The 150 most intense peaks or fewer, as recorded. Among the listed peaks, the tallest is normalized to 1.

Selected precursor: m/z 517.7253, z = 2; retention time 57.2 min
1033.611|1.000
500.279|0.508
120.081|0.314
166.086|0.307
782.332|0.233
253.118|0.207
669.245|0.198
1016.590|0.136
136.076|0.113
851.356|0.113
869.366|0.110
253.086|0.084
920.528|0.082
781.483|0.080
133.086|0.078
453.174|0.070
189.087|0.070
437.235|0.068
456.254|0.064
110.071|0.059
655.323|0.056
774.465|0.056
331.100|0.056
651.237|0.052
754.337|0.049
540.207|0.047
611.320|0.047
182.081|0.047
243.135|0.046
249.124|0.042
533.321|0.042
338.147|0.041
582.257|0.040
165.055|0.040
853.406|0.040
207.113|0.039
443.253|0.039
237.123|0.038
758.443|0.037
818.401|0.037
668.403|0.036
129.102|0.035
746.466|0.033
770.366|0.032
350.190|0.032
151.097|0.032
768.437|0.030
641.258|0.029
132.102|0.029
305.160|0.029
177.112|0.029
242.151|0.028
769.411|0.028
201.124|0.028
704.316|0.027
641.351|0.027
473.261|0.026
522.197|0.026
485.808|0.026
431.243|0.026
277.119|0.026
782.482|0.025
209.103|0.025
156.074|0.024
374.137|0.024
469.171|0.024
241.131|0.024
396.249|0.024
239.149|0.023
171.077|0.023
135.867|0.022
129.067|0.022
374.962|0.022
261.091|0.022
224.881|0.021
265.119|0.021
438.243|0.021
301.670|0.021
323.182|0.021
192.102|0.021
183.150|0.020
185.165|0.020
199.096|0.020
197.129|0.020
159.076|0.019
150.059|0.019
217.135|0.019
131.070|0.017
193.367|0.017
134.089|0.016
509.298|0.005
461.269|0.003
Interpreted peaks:
120.081	imm F
166.086	y1
782.332	b7
253.118	y2
669.245	b6
851.356	b8-18
869.366	b8
453.174	b4
110.071	imm H
651.237	b6-18
754.337	a7
540.207	b5
338.147	b3
641.258	a6
522.197	b5-18
469.171	internal EHDS
Likeliest peptide: AEHDSELSF, probability 99%
Mods: none; Elemental formula: C44H63N11O18; Monoisotopic mass: 1033.4353 Da; Share of listed intensity explained: 31%; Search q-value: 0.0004; Source protein: Rho GTPase-activating protein 26 (ARHGAP26, Q9UNA1); Location: 769-777

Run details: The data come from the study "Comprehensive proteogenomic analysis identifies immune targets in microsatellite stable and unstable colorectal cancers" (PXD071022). Source species: Homo sapiens. Recorded for this sample: material: primary tumor tissue (large intestine); clinical group: colorectal adenocarcinoma; extract: HLA class I peptides (W6/32 immunoprecipitation). The peptides were analyzed without enzymatic digestion. The mass spectrometer was Orbitrap Ascend.